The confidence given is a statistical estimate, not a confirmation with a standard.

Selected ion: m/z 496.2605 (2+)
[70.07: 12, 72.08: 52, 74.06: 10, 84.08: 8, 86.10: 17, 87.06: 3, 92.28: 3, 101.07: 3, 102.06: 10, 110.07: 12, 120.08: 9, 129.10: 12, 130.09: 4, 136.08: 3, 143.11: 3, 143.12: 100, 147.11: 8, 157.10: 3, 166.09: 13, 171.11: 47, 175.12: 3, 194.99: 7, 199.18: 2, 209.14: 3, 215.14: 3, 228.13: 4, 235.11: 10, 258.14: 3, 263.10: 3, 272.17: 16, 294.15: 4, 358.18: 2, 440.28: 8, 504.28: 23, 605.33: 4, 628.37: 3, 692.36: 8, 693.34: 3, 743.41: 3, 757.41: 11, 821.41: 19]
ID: AVESTPLM(+15.99)K
Posterior probability: 0.99
Other candidates: nothing close
Elemental formula: C42H74N10O15S
Theoretical neutral mass: 990.5056 Da
Mass error: +0.9 ppm
Matched intensity: 76%
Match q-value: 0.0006
Protein match: 60S ribosomal protein L6 (RL6, B8CBR7)
Location: 150-158
Observed mass: 990.506 Da
Order not fixed by the main ion series: A1-V2, P6-L7
Ions assigned: 143.12: a2+, 72.08: immonium V, 171.11: b2+, 504.28: y4+, 821.41: y7+, 86.10: immonium L/I, 70.07: immonium P, 129.10: y1-H2O+, 757.41: y7-CH4SO+, 74.06: immonium T, 102.06: immonium E, 692.36: y6+, 147.11: y1+, 84.08: immonium K-NH3, 440.28: y4-CH4SO+, 294.15: y2+, 605.33: y5+, 130.09: y1-NH3+, 628.37: y6-CH4SO+, 358.18: int. PLM(+15.99)

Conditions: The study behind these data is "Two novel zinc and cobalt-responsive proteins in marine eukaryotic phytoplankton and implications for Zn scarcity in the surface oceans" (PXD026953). The sample: organism: Thalassiosira pseudonana; strain: CCMP1335; material: whole cells; treatment: zinc added (no cobalt); time: log phase; medium: EDTA-buffered trace metal seawater medium. The protein sample was treated with trypsin for digestion. Tandem mass spectra were obtained on Q Exactive.